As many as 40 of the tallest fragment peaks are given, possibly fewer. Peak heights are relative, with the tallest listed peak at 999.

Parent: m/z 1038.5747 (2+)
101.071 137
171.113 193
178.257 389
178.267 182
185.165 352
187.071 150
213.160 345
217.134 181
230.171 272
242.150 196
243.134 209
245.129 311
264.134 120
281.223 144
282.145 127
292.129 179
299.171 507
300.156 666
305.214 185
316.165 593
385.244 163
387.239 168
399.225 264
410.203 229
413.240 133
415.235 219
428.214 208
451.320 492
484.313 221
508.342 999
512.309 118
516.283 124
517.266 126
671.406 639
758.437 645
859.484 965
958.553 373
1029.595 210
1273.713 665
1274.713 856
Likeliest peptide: VLEGLQYPFAVTSYGK(+304.21)
Estimated confidence: confident, 99%
PTMs: a TMTpro tag on K16 | Chemical formula: C92[13C]7H151N19[15N]2O27 | Explained intensity: 87% | Bonds covered: 11 of 15 | Protein: Nidogen-1 (Nid1, P10493) | Observed mass: 2075.135 Da | Order taken from the database: V1-L2, E3-G4, Q6-Y7, P8-F9
Assigned peaks:
101.071 137 immonium Q
171.113 193 int GL
178.257 389 ?
178.267 182 ?
185.165 352 a(2)
187.071 150 int EG
213.160 345 b(2)
217.134 181 int PF-CO
230.171 272 ?
242.150 196 int LQ
243.134 209 int LE
245.129 311 int PF
264.134 120 int QY-CO
281.223 144 ?
282.145 127 int LEG-H2O
292.129 179 int QY
299.171 507 int GLQ
300.156 666 int LEG
305.214 185 whole tag
316.165 593 int PFA
385.244 163 ?
387.239 168 ?
399.225 264 b(4)
410.203 229 ?
413.240 133 int LEGL
415.235 219 int PFAV
428.214 208 int EGLQ
451.320 492 y(1)
484.313 221 a(5)
508.342 999 y(2)
512.309 118 b(5)
516.283 124 int PFAVT
517.266 126 ?
671.406 639 y(3)
758.437 645 y(4)
859.484 965 y(5)
958.553 373 y(6)
1029.595 210 y(7)
1273.713 665 y(9)
1274.713 856 y(9) 13C

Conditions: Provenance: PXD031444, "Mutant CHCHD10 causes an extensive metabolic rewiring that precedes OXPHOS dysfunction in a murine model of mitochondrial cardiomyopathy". The sample derives from Mus musculus. The sample: material: heart. Enzyme used for proteolysis: trypsin. Instrument used: Orbitrap Fusion Lumos. Fragmentation used: HCD.